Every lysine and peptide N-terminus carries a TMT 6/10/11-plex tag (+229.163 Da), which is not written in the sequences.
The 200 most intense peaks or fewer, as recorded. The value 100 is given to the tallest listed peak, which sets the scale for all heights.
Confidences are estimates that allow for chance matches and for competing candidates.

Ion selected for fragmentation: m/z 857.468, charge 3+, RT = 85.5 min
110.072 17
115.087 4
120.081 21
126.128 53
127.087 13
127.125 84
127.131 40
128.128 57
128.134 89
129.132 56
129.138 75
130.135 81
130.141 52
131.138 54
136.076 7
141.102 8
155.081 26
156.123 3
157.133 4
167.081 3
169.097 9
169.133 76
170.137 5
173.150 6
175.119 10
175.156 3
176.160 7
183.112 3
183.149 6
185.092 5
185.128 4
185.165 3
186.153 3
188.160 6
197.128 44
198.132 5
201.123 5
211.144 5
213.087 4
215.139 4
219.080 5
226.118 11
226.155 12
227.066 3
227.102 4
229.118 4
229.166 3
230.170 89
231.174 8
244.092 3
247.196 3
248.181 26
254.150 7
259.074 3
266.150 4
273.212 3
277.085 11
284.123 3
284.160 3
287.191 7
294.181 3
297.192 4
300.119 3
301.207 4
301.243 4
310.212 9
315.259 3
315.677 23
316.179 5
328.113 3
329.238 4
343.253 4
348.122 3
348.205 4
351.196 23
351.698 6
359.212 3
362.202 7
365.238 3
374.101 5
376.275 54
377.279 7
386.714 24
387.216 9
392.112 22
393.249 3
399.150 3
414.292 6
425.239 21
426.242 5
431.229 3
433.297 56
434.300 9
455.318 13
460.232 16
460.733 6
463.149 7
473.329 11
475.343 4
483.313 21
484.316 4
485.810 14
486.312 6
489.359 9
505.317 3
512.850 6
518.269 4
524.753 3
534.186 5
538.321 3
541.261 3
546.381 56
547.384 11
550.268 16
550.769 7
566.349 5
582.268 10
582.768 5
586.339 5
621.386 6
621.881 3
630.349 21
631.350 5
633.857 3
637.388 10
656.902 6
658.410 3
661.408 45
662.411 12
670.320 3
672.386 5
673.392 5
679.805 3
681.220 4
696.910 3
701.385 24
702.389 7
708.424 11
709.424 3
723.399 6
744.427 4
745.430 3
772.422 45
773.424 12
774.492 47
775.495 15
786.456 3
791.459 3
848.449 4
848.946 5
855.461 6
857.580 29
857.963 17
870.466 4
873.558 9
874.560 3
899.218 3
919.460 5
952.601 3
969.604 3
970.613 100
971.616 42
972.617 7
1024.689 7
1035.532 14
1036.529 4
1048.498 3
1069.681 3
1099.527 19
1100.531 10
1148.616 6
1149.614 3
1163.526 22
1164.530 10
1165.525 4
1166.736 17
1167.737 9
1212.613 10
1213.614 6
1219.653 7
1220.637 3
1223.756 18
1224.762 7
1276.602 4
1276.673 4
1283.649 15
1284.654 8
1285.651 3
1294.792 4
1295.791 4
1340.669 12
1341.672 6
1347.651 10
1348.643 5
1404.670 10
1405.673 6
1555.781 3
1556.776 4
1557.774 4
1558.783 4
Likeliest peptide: GPVM(+15.99)AAM(+15.99)EDLAGPVPVLDLGK
Estimated confidence: 99%
Other possibilities: none
Modified residues: oxidation on M4 and oxidation on M7
Explained intensity: 76%
Species: Equus caballus
Order not shown by the fragments: P2-V3
Ion assignments: 376.275: y1; 433.297: y2; 546.381: y3; 661.408: y4; 774.492: y5; 873.558: y6; 970.613: y7; 485.810: y7++; 1069.681: y8; 1166.736: y9; 1223.756: y10; 1294.792: y11; 287.191: b1; 483.313: b3; 630.349: b4; 701.385: b5; 772.422: b6; 919.460: b7; 1048.498: b8; 1163.526: b9; 1276.602: b10; 1347.651: b11; 1404.670: b12; 952.601: y7-H2O; 566.349: b4-CH4SO; 637.388: b5-CH4SO; 708.424: b6-CH4SO; 855.461: b7-CH4SO; 1099.527: b9-CH4SO; 1212.613: b10-CH4SO; 1283.649: b11-CH4SO; 1340.669: b12-CH4SO; 455.318: a3; 673.392: a5; 744.427: a6; 127.087: int. GP-CO; 155.081: int. GP; 157.133: int. LA-CO; 169.133: int. PV-CO; 185.128: int. LA; 197.128: int. PV; 201.123: int. DL-CO; 219.080: int. M(+15.99)A; 226.118: int. AGP; 229.118: int. DL; 254.150: int. GPV; 259.074: int. M(+15.99)E-H2O; 277.085: int. M(+15.99)E; 294.181: int. PVP; 310.212: int. PVL; 348.122: int. AM(+15.99)E; 374.101: int. M(+15.99)ED-H2O; 392.112: int. M(+15.99)ED; 393.249: int. PVPV; 425.239: int. PVLD; 463.149: int. AM(+15.99)ED; 538.321: int. PVLDL; 230.170: tag ion; 126.128: reporter ion; 127.125: reporter ion; 127.131: reporter ion; 128.128: reporter ion; 128.134: reporter ion; 129.132: reporter ion; 129.138: reporter ion; 130.135: reporter ion; 130.141: reporter ion; 131.138: reporter ion; 170.137: int. PV-CO isotope; 198.132: int. PV isotope; 231.174: tag ion isotope; 377.279: y1 isotope; 426.242: int. PVLD isotope; 434.300: y2 isotope; 484.316: b3 isotope; 486.312: y7++ isotope; 547.384: y3 isotope; 631.350: b4 isotope; 662.411: y4 isotope; 702.389: b5 isotope; 709.424: b6-CH4SO isotope; 745.430: a6 isotope; 773.424: b6 isotope; 775.495: y5 isotope; 874.560: y6 isotope; 971.616: y7 isotope; 972.617: y7 2nd isotope; 1100.531: b9-CH4SO isotope; 1164.530: b9 isotope; 1165.525: b9 2nd isotope; 1167.737: y9 isotope; 1213.614: b10-CH4SO isotope; 1224.762: y10 isotope; 1284.654: b11-CH4SO isotope; 1285.651: b11-CH4SO 2nd isotope; 1295.791: y11 isotope; 1341.672: b12-CH4SO isotope; 1348.643: b11 isotope; 1405.673: b12 isotope

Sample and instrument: Source species: Equus caballus. The protease here was trypsin. Mass spectrometer: Q Exactive HF.